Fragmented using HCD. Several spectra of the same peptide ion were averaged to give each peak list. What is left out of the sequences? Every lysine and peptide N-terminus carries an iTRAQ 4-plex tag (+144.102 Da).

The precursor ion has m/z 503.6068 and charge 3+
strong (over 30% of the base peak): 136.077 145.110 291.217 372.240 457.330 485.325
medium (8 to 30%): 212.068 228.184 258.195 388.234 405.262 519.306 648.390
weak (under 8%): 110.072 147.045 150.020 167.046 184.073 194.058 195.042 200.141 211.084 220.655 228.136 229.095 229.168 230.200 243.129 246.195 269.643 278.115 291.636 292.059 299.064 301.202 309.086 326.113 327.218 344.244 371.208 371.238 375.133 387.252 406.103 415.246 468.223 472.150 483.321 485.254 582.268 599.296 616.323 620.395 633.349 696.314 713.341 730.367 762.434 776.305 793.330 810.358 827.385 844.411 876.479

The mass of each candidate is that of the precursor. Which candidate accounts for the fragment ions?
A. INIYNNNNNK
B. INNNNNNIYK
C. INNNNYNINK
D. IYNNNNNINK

A, i.e. INIYNNNNNK. Count of matched b and y ions: 10 for A, 3 for B, 4 for C and 3 for D.

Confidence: firm, 99%
Marked peaks:
136.077	immonium Y
372.240	b2
485.325	b3
145.110	whole tag
457.330	a3
291.217	y1
405.262	y2
519.306	y3
388.234	y2-NH3
258.195	b1
648.390	b4
762.434	b5
230.200	a1
616.323	y4-NH3
229.095	int NN
620.395	a4
633.349	y4
200.141	int NI-CO
228.136	int NI
278.115	int YN
730.367	y5-NH3
387.252	y2-H2O
344.244	a2
876.479	b6
844.411	y6-NH3